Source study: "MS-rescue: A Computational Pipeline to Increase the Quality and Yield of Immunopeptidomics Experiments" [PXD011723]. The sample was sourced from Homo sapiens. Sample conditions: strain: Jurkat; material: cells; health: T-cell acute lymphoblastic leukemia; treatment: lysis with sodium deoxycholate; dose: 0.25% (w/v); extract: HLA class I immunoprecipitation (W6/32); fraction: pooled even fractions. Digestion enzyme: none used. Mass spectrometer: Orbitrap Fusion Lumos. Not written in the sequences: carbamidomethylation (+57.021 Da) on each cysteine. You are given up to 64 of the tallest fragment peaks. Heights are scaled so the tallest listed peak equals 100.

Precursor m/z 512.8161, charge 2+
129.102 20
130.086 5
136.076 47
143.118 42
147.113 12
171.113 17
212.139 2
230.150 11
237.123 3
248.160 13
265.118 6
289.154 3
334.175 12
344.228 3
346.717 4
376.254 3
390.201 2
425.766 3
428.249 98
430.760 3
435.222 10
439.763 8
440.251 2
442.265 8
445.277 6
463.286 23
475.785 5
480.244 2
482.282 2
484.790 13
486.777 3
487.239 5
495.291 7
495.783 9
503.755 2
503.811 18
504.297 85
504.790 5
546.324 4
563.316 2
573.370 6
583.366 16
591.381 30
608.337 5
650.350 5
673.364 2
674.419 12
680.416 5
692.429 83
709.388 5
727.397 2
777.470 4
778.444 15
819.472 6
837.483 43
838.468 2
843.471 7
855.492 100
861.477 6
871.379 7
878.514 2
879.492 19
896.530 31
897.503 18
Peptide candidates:
- RLQGKPPTK (confidence 0.90)
Modified residues: none
Calculated mass: 1023.6189 Da
Precursor mass error: -1.2 ppm
Matched peaks:
129.102 20 y1-H2O+
130.086 5 y1-NH3+
136.076 47 ?
143.118 42 ?
147.113 12 y1+
171.113 17 ?
212.139 2 ?
230.150 11 y2-H2O+
237.123 3 ?
248.160 13 y2+
265.118 6 ?
289.154 3 ?
334.175 12 ?
344.228 3 ?
346.717 4 ?
376.254 3 ?
390.201 2 ?
425.766 3 ?
428.249 98 ?
430.760 3 b8-H2O++
435.222 10 ?
439.763 8 b8++
440.251 2 ?
442.265 8 y4+
445.277 6 ?
463.286 23 ?
475.785 5 ?
480.244 2 ?
482.282 2 ?
484.790 13 ?
486.777 3 ?
487.239 5 ?
495.291 7 ?
495.783 9 ?
503.755 2 ?
503.811 18 precursor-H2O++
504.297 85 precursor-NH3++
504.790 5 ?
546.324 4 ?
563.316 2 ?
573.370 6 ?
583.366 16 b5+
591.381 30 ?
608.337 5 ?
650.350 5 ?
673.364 2 ?
674.419 12 ?
680.416 5 b6+
692.429 83 ?
709.388 5 ?
727.397 2 ?
777.470 4 b7+
778.444 15 ?
819.472 6 ?
837.483 43 ?
838.468 2 ?
843.471 7 ?
855.492 100 ?
861.477 6 ?
871.379 7 ?
878.514 2 b8+
879.492 19 ?
896.530 31 ?
897.503 18 ?
Further peaks fit a co-eluting peptide: GLYTKSKTK (2+, m/z 513.30): b2+ 171.113, b3+ 334.175, y3+ 376.254, b4+ 435.222, y4+ 463.286, b5+ 563.316, y5+ 591.381, b6+ 650.350, y6+ 692.429, b7+ 778.444, y7+ 855.492, b8+ 879.492